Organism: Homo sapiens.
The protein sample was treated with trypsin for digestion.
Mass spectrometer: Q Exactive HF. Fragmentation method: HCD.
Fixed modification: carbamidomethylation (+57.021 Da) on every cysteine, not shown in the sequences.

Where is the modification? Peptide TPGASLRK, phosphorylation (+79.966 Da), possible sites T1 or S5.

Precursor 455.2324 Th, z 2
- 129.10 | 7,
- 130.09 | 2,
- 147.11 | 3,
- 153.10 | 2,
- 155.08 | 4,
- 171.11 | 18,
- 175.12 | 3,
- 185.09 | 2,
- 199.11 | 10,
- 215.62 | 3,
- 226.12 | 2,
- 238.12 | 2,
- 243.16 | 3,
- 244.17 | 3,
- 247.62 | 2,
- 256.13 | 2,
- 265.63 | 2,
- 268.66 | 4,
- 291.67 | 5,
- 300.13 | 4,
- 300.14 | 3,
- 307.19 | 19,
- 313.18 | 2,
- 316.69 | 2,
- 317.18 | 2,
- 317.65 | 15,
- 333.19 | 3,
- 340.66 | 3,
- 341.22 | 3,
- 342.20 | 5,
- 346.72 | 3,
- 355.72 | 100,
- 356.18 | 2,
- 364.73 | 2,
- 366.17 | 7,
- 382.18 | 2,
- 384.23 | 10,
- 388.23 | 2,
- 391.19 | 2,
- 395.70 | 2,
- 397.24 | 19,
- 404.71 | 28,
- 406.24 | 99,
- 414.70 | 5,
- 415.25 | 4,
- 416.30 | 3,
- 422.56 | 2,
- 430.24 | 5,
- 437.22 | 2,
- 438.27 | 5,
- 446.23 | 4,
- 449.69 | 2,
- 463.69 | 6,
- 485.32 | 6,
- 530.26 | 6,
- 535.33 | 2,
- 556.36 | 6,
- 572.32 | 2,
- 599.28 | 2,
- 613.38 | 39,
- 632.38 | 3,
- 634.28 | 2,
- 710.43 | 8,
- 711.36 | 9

The site of modification is S5; the peptide is TPGAS[Phospho]LRK. ion(s): b2 at 199.11, y7^2 at 404.71 and y6 at 711.36 | fits: S5 | does not fit: T1.

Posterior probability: 0.99
Peak assignments: 355.72 y7-H3PO4^2, 406.24 prec-H3PO4^2, 613.38 y6-H3PO4, 404.71 y7^2, 307.19 y6-H3PO4^2, 171.11 a2, 199.11 b2, 711.36 y6, 710.43 y7-H3PO4, 129.10 y1-H2O, 556.36 y5-H3PO4, 485.32 y4-H3PO4, 446.23 prec-H2O^2, 155.08 internal PG, 147.11 y1, 416.30 y3, 333.19 b7-H3PO4^2, 243.16 y4-H3PO4^2, 130.09 y1-NH3, 395.70 y7-H2O^2, 256.13 b3, 356.18 y6^2, 238.12 b3-H2O, 382.18 b7^2, 226.12 internal PGA